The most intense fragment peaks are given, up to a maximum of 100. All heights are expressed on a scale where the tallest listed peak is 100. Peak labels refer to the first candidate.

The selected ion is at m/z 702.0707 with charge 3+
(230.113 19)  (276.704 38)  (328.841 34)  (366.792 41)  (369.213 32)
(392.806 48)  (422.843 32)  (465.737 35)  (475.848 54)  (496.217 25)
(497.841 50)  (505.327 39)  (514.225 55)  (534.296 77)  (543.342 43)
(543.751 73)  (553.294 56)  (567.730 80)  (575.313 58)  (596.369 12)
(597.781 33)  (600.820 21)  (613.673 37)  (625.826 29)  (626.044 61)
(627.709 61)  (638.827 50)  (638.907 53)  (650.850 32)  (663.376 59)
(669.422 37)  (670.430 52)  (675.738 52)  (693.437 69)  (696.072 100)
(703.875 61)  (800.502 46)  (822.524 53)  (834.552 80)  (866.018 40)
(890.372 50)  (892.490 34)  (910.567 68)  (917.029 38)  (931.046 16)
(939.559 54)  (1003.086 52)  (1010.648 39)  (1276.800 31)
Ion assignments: 230.113 is b2; 505.327 is y10++; 514.225 is b6-H2O; 638.907 is y13++; 669.422 is y6; 696.072 is parent-H2O+++; 822.524 is y17++; 866.018 is y18++; 910.567 is y9; 931.046 is b20++; 1276.800 is y13
Possible peptides:
1) TQGSSAPAKPAVVAAVKPVTPK	probable
Formula: C94H162N26O28
Calculated mass: 2103.2052 Da
Error: -7.1 ppm
Explained intensity: 22%
Bonds covered: 8 of 21
Species: Caulobacter vibrioides
Peptide ends: one end was not made by the enzyme
Stretches of unproven order: T1-Q2, G3-S4, A6-K9, P10-V12, A14-V16, K17-T20, P21-K22

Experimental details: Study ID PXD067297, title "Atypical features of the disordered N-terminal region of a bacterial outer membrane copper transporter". organism=Caulobacter vibrioides NA1000. Recorded for this sample: strain: NA1000; medium: PYE. Digestion protease: trypsin. Run on timsTOF Pro.